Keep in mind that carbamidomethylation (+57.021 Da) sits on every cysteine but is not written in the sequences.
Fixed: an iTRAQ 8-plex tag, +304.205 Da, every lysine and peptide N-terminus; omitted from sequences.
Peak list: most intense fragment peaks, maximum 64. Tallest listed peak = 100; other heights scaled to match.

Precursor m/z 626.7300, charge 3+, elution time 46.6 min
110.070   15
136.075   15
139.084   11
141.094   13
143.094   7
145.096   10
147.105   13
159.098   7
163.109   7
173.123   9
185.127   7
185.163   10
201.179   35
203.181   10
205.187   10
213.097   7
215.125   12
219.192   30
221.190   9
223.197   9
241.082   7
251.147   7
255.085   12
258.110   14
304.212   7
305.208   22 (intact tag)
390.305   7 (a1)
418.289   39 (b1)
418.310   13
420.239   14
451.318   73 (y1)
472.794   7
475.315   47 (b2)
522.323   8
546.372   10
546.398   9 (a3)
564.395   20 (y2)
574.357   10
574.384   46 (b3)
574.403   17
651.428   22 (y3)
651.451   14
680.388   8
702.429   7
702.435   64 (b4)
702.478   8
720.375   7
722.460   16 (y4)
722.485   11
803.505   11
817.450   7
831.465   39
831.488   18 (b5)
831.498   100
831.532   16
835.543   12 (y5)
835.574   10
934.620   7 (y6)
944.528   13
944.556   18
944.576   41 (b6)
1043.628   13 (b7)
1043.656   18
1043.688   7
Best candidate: LGVQELVLASLK [0.99]
Molecular formula: C72[13C]14H152N20[15N]2O23; Precursor error: -6.9 ppm; Matched intensity: 41%; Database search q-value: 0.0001; Precursor neutral mass: 1877.168 Da

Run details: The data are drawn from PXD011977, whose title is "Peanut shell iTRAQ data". Sample: Arachis hypogaea. Sample conditions: run type: fraction series; material: shell; extract: high-pH reversed-phase peptide fraction; itraq channels: mixed treatment conditions. The sample was digested using trypsin. Spectra from TripleTOF 5600.